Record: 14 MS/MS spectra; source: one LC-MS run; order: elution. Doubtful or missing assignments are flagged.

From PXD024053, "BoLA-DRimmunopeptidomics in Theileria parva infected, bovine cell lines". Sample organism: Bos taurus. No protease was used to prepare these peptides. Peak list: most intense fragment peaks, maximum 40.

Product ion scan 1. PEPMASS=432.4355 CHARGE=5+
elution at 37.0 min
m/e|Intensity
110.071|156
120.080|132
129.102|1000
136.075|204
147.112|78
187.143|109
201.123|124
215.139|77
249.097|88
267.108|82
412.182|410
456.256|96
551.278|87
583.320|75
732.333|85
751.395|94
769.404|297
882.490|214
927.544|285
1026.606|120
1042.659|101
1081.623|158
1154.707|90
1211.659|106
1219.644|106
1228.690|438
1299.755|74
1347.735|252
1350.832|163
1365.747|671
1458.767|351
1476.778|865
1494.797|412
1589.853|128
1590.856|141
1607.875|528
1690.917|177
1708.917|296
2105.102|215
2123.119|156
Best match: KYGTTLEHFAKIGWKNHK
Probability: 0.99
Neutral mass: 2157.141 Da
Fragment ions:
Imm-H	110.071
Imm-F	120.080
y1-H2O	129.102
Imm-Y	136.075
y1	147.112
internal TL-CO	187.143
internal TL	215.139
internal EH-H2O	249.097
internal EH	267.108
b5	551.278
y6	769.404
y7	882.490
y9	1081.623
y10-NH3	1211.659
y10	1228.690
y11	1365.747
y12-H2O	1476.778
y12	1494.797
y13-H2O	1589.853
y13-NH3	1590.856
y13	1607.875
y14-H2O	1690.917
y14	1708.917

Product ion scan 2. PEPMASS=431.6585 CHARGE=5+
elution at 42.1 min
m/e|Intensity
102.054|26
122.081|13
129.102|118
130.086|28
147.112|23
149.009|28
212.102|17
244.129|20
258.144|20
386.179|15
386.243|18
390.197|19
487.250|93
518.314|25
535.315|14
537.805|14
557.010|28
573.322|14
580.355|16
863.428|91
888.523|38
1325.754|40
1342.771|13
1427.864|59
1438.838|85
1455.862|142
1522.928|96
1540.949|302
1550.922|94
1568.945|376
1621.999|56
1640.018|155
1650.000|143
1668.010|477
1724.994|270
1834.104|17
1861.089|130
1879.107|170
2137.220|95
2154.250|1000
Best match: IRDRTRFIRQLIVPNEK
Probability: 0.90
Neutral mass: 2153.256 Da
Fragment ions:
Imm-E	102.054
y1-H2O	129.102
y1-NH3	130.086
y1	147.112
internal PN	212.102
y4 2+	244.129
y2-H2O	258.144
y3	390.197
y4	487.250
b10-NH3	1325.754
b10	1342.771
a11	1427.864
b11-NH3	1438.838
b11	1455.862
a12	1540.949
b12-H2O	1550.922
b12	1568.945
a13	1640.018
b13-H2O	1650.000
b13	1668.010
b15-H2O	1861.089
b15	1879.107
parent	2154.250

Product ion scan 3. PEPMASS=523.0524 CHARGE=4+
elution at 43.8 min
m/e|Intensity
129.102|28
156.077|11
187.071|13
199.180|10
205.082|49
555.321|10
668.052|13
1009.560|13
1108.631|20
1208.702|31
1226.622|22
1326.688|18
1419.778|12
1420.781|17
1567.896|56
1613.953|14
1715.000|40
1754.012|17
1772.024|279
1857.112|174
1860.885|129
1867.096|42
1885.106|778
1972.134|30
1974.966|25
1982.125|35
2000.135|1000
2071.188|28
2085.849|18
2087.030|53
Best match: LQGNRIRSITKKAFTGLDA
Probability: 0.90
Neutral mass: 2088.180 Da
Fragment ions:
y2-H2O	187.071
y2	205.082
b14	1613.953
b15	1715.000
b16-H2O	1754.012
b16	1772.024
a17	1857.112
b17-H2O	1867.096
b17	1885.106
a18	1972.134
b18-H2O	1982.125
b18	2000.135

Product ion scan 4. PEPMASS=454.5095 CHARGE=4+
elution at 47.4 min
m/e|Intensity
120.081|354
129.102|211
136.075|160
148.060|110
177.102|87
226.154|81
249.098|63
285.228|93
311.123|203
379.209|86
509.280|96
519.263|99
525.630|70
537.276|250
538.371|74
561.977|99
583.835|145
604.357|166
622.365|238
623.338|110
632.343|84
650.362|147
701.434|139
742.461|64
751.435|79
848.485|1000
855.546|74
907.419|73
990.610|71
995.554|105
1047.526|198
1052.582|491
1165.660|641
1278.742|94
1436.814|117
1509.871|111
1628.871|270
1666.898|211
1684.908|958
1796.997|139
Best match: LQHGTILGFPKAKIYE
Probability: 0.99
Neutral mass: 1814.009 Da
Fragment ions:
Imm-F	120.081
Imm-Y	136.075
y1	148.060
internal PK	226.154
y2	311.123
b3	379.209
a5	509.280
b5-H2O	519.263
b5	537.276
internal PKAKI	538.371
a6	622.365
y5	623.338
b6	650.362
internal PKAKIY	701.434
y6	751.435
y7	848.485
y8	995.554
y9	1052.582
y10	1165.660
y11	1278.742
y13	1436.814
y15-NH3	1684.908

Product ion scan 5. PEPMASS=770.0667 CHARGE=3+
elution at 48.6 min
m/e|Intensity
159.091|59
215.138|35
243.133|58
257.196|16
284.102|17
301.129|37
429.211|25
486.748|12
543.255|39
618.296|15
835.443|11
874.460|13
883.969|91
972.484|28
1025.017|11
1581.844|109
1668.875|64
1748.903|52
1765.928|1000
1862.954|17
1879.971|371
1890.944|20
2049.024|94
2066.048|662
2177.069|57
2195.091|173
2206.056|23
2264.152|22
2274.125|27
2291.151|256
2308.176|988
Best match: IEWNPSPVGRVTPKEWREQ
Probability: 0.90
Neutral mass: 2307.178 Da
Fragment ions:
Imm-W	159.091
a2	215.138
b2	243.133
internal WN	301.129
b3	429.211
y7 2+	486.748
b4	543.255
y4	618.296
y15-H2O 2+	874.460
y7	972.484
y17-NH3 2+	1025.017
y13	1581.844
y14	1668.875
y15-NH3	1748.903
y15	1765.928
y16-NH3	1862.954
y16	1879.971
y17-NH3	2049.024
y17	2066.048
y18-H2O	2177.069
y18	2195.091
parent	2308.176

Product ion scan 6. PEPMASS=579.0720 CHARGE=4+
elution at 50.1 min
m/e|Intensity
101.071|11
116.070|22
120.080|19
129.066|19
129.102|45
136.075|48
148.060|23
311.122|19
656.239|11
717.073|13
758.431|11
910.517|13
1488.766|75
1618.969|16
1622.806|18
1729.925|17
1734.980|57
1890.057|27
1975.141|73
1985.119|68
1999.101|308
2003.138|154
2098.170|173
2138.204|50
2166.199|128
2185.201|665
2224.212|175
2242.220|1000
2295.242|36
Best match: AGSVLRIQPLRVQRDEAIYE
Probability: 0.90
Neutral mass: 2312.259 Da
Fragment ions:
a2	101.071
b2	129.066
Imm-Y	136.075
y1	148.060
y2	311.122
y12	1488.766
y14	1729.925
b17	1890.057
a18	1975.141
b18-H2O	1985.119
y16	1999.101
b18	2003.138
y17	2098.170
a19	2138.204
b19	2166.199
y18	2185.201
y19-H2O	2224.212
y19	2242.220

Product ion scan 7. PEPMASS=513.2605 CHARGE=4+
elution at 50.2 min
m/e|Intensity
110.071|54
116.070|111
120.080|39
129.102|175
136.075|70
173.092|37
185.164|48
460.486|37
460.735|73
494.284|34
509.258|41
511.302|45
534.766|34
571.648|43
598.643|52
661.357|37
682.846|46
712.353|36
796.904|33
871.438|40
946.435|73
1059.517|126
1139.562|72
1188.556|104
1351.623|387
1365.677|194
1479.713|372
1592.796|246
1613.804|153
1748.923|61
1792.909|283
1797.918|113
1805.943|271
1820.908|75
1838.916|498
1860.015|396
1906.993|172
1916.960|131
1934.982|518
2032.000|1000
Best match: QESIIKYELLYREGDHG
Probability: 0.90
Neutral mass: 2049.013 Da
Fragment ions:
Imm-H	110.071
Imm-Y	136.075
y13 2+	796.904
y8	946.435
y9	1059.517
y10	1188.556
y11	1351.623
y12	1479.713
y13	1592.796
y15	1792.909
b15-NH3	1820.908

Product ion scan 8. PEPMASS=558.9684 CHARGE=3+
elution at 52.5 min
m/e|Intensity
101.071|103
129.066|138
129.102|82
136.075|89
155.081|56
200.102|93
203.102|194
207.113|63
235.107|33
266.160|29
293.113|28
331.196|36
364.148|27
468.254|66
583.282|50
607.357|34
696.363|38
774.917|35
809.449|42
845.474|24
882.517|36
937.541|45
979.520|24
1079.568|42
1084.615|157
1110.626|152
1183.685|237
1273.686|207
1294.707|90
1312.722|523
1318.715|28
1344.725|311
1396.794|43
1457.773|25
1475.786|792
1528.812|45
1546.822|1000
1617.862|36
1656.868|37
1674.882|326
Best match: GAAYEVFKIIDHKPS
Probability: 0.99
Neutral mass: 1673.883 Da
Fragment ions:
a2	101.071
b2	129.066
Imm-Y	136.075
b3	200.102
y2	203.102
internal AY-CO	207.113
internal AY	235.107
internal HK	266.160
internal YE	293.113
y3	331.196
internal AYE	364.148
y4	468.254
y5	583.282
y6	696.363
y7	809.449
y8	937.541
b9	979.520
y9	1084.615
y10	1183.685
y11-H2O	1294.707
y11	1312.722
y12-H2O	1457.773
y12	1475.786
y13-H2O	1528.812
y13	1546.822
y14	1617.862
parent	1674.882

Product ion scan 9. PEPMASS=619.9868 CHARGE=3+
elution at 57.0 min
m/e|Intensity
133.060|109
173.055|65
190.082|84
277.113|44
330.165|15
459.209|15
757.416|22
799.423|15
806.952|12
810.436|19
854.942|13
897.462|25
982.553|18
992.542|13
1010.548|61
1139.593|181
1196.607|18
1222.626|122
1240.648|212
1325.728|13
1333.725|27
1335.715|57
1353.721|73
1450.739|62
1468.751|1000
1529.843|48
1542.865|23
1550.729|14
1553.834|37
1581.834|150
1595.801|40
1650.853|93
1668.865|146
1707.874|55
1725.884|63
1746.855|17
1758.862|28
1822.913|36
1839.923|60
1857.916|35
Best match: HLRQFQSLETLDLSGN
Probability: 0.99
Neutral mass: 1856.939 Da
Fragment ions:
y1	133.060
y2-NH3	173.055
y2	190.082
y3	277.113
internal SLE	330.165
internal ETLD	459.209
b6	810.436
b7	897.462
a8	982.553
b8-H2O	992.542
b8	1010.548
b9	1139.593
b10-H2O	1222.626
b10	1240.648
a11	1325.728
b11-H2O	1335.715
b11	1353.721
b12-H2O	1450.739
b12	1468.751
a13	1553.834
b13	1581.834
b14-H2O	1650.853
b14	1668.865
b15-H2O	1707.874
b15	1725.884

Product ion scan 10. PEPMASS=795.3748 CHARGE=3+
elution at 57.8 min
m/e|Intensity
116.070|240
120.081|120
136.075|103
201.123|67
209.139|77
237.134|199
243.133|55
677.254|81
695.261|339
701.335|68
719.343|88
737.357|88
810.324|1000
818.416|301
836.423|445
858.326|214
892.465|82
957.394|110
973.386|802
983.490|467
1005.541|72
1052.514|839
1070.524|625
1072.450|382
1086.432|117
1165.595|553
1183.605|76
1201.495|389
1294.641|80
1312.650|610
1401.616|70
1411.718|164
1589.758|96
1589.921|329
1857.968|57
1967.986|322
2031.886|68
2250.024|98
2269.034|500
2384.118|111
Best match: HVPQTSSVFSIEVYPEDHSEP
Probability: 0.99
Neutral mass: 2383.103 Da
Fragment ions:
y1	116.070
Imm-F	120.081
Imm-Y	136.075
internal SI	201.123
a2	209.139
b2	237.134
internal IE	243.133
y6-H2O	695.261
b7-H2O	719.343
b7	737.357
y7	810.324
b8-H2O	818.416
b8	836.423
y8	973.386
b9	983.490
b10-H2O	1052.514
b10	1070.524
y9	1072.450
b11-H2O	1165.595
b11	1183.605
y10	1201.495
b12-H2O	1294.641
b12	1312.650
y12	1401.616
b13	1411.718
b20	2269.034

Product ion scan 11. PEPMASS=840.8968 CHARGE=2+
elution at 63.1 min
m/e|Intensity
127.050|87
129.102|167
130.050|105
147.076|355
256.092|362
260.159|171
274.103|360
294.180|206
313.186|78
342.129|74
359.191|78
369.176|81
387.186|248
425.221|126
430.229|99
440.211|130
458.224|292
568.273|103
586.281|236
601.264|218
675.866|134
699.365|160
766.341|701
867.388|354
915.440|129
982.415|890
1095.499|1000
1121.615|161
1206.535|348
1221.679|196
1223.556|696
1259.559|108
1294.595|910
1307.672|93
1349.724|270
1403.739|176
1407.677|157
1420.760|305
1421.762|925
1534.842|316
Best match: GSELAQIDTPEDMKF
Probability: 0.99
Neutral mass: 1679.779 Da
Fragment ions:
b2-H2O	127.050
b3-H2O	256.092
b3	274.103
y2	294.180
internal LAQ	313.186
internal PED	342.129
a4	359.191
b4-H2O	369.176
b4	387.186
y3	425.221
a5	430.229
b5-H2O	440.211
b5	458.224
b6-H2O	568.273
b6	586.281
internal PEDMK	601.264
b7	699.365
y6	766.341
y7	867.388
b9	915.440
y8	982.415
y9	1095.499
y10-NH3	1206.535
y10	1223.556
y11	1294.595
y12	1407.677

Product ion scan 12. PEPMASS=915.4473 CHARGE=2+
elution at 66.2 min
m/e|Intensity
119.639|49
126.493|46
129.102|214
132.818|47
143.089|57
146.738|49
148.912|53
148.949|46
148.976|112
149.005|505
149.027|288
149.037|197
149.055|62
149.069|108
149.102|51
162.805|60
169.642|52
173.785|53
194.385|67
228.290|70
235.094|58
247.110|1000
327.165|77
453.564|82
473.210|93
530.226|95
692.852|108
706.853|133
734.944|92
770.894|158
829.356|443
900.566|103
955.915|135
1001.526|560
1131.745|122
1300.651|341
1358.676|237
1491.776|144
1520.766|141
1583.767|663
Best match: ATPMLM(ox)RALPMAGPEPM
Probability: 0.65
Other possibilities: ATPM(ox)LMRALPMAGPEPM, probability 0.25
The site of the modification is ambiguous.
Neutral mass: 1828.880 Da
Fragment ions for the leading candidate:
y2	247.110
y4	473.210
y5	530.226
y8	829.356
b9	1001.526
b12	1300.651
b15	1583.767

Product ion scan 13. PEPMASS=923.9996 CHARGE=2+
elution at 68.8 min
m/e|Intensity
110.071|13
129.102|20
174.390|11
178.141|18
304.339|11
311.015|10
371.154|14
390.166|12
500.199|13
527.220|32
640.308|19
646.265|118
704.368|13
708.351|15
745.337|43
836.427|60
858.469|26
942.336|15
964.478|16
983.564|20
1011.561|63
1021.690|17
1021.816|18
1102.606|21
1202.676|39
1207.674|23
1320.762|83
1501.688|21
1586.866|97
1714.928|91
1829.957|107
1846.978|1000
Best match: (pyro)-QLPRGYISIPVIHEQN
Probability: 0.90
Neutral mass: 1845.985 Da
Fragment ions:
Imm-H	110.071
y3	390.166
y4	527.220
y5	640.308
internal PVIHEQ	704.368
y7	836.427
a9	983.564
b9	1011.561
b11	1207.674
b12	1320.762
b14	1586.866
b15	1714.928
parent	1846.978

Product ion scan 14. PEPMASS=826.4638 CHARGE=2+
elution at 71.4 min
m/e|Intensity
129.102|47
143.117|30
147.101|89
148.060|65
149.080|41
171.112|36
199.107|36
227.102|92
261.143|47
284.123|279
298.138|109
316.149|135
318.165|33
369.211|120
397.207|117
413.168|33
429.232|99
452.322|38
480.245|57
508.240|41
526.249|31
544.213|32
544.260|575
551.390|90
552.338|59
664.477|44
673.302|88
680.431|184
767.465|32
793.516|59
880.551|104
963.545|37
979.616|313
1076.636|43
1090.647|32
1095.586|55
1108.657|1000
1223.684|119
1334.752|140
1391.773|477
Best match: DTVIKPLLVEPEGIE
Probability: 0.99
Neutral mass: 1650.913 Da
Fragment ions:
internal GI-CO	143.117
y1	148.060
internal GI	171.112
internal EP-CO	199.107
internal EP	227.102
y2	261.143
internal PEG	284.123
b3-H2O	298.138
b3	316.149
y3	318.165
internal PEGI	397.207
internal EPEG	413.168
b4	429.232
internal IKPL	452.322
y5-H2O	526.249
y5	544.260
internal PLLVE	552.338
y6	673.302
b7	767.465
b8	880.551
b9	979.616
b10-H2O	1090.647
y10	1095.586
b10	1108.657
y11	1223.684
b12	1334.752
b13	1391.773